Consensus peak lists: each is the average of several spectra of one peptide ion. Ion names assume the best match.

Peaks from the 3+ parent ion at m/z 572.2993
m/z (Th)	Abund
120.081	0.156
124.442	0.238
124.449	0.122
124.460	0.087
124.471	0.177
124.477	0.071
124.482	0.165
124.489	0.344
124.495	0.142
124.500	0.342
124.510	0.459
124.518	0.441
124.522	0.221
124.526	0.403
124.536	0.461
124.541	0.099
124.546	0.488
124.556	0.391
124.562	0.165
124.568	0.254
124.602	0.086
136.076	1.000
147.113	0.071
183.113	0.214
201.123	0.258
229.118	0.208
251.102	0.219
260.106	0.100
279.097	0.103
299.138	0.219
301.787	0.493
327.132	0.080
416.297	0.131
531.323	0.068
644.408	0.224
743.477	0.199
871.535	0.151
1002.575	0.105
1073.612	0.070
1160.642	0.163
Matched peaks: imm Y (136.076); y(1) (147.113); a(2) (201.123); b(2) (229.118); y(3) (416.297); y(4) (531.323); y(5) (644.408); y(6) (743.477); y(7) (871.535); y(8) (1002.575); y(9) (1073.612); y(10) (1160.642)
Best candidate: LDYYSAMQVLDRLK, 0.99
Bond coverage: 10 of 13 | Protein match: Ferric enterobactin-binding periplasmic protein FepB (fepB, P0AEL6) | Protein positions: 302-315

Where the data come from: Sample origin: Escherichia coli. These are HCD spectra.